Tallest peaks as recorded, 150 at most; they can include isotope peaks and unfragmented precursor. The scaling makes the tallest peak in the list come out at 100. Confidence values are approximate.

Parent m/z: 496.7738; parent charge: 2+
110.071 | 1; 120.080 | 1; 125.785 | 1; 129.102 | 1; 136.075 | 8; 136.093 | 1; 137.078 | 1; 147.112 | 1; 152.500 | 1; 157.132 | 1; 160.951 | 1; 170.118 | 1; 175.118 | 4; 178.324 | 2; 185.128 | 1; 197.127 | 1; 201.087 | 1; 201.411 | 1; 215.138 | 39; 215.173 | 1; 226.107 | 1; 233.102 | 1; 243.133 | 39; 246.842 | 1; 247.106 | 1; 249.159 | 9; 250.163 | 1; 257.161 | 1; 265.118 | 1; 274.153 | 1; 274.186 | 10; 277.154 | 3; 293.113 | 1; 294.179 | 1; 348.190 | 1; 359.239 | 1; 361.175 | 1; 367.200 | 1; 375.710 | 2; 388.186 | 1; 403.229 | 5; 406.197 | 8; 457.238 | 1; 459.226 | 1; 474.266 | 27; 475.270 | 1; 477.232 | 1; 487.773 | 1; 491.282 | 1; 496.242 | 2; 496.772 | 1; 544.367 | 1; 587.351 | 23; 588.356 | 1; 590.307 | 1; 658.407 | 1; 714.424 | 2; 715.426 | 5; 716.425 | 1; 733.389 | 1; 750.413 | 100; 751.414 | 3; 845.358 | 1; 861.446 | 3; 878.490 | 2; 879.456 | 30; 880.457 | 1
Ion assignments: 136.075 is imm Y, 137.078 is imm Y isotope, 157.132 is internal-LA-CO, 175.118 is y(1)+, 185.128 is internal-LA, 201.087 is internal-AE, 215.138 is a(2)+, 243.133 is b(2)+, 249.159 is internal-YL-CO, 250.163 is internal-YL-CO isotope, 257.161 is y(2)-NH3+, 265.118 is internal-EY-CO, 274.186 is y(2)+, 277.154 is internal-YL, 293.113 is internal-EY, 294.179 is y(5)++, 348.190 is internal-YLA, 367.200 is y(6)-NH3++, 375.710 is y(6)++, 388.186 is b(3)-H2O+, 403.229 is y(3)+, 406.197 is b(3)+, 457.238 is y(4)-NH3+, 474.266 is y(4)+, 475.270 is y(4)+ isotope, 477.232 is internal-EYLA, 487.773 is prec-H2O++, 496.772 is prec++, 587.351 is y(5)+, 588.356 is y(5)+ isotope, 733.389 is y(6)-NH3+, 750.413 is y(6)+, 751.414 is y(6)+ isotope, 861.446 is y(7)-H2O+, 879.456 is y(7)+, 880.457 is y(7)+ isotope
Peptide matches: {"IEYLAEVR": 0.99}
Modified residues: none; Chemical formula: C45H73N11O14; Error: -0.8 ppm; Bond coverage: 7 of 7; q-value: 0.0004; Measured neutral mass: 991.533 Da; Stretches of unproven order: none

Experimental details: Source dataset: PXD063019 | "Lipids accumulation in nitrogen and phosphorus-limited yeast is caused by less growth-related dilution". Species listed for the study: Yarrowia lipolytica and Rhodotorula toruloides. Digestion of the proteins employed trypsin. Fragmentation type: HCD.